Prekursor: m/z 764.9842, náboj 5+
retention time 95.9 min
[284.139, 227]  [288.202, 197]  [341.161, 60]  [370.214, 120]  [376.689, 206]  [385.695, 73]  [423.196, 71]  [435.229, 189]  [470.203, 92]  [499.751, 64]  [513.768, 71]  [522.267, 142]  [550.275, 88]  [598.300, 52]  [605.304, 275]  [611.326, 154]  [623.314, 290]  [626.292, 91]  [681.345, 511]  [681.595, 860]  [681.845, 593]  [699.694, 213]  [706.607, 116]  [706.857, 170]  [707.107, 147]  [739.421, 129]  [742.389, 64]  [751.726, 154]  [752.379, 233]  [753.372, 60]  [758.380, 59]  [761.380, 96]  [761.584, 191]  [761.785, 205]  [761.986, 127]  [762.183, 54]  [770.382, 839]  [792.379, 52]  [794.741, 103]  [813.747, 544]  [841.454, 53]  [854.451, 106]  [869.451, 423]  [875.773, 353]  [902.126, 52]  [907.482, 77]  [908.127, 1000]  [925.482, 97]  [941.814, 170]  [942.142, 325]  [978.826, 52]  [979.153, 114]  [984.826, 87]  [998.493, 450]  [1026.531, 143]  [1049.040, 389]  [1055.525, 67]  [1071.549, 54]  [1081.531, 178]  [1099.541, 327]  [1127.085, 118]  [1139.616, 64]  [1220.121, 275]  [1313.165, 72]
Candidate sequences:
* HGLDVTFVETPWGEGVPADRFEEILTADKGHEIR (99%)
Mods: none | Calculated monoisotopic mass: 3819.8857 Da | Share of listed intensity explained: 78% | Bonds covered: 20 of 33 | Organism: Paracoccus denitrificans | Measured neutral mass: 3819.885 Da | Order not shown by the fragments: H1-D4, G15-V16, P17-D19, R20-I24, G30-E32, I33-R34
Peak labels: y24+++ = 908.127; b7 = 770.382; y22+++ = 813.747; b9 = 998.493; b8 = 869.451; y18++ = 1049.040; y23+++ = 875.773; b10 = 1099.541; y25+++ iso1 = 942.142; b6 = 623.314; b6-H2O = 605.304; y22++ = 1220.121; b7-H2O = 752.379; int. PW = 284.139; y18+++ = 699.694; b7-H2O++ = 376.689; p-NH3^5 iso1 = 761.785; y2 = 288.202; p-NH3^5 = 761.584; b8++ = 435.229; b10-H2O = 1081.531; y25+++ = 941.814; y5 = 611.326; y20+++ = 751.726; y9 = 1026.531; b5 = 522.267; y6 = 739.421; p-NH3^5 iso2 = 761.986; y6++ = 370.214; y20++ = 1127.085; y7 = 854.451; y21+++ = 794.741; y8 = 925.482; p-H2O^5 = 761.380; int. PWGE = 470.203; int. PWGEGV = 626.292; b10++ = 550.275; y26+++ = 984.826; y15++ = 907.482; b7++ = 385.695; y23++ = 1313.165; y9++ = 513.768; b4 = 423.196; a7 = 742.389; b9++ = 499.751; y10 = 1139.616; int. PWG = 341.161; a10 = 1071.549; p-NH3^5 iso3 = 762.183; a8 = 841.454

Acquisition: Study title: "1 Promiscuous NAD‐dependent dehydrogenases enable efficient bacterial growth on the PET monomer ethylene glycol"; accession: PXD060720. The biological source of the sample is Paracoccus denitrificans SD1. Recorded for this sample: material: cells. Digestion: trypsin. Recorded with HCD fragmentation (instrument: Orbitrap Exploris 480).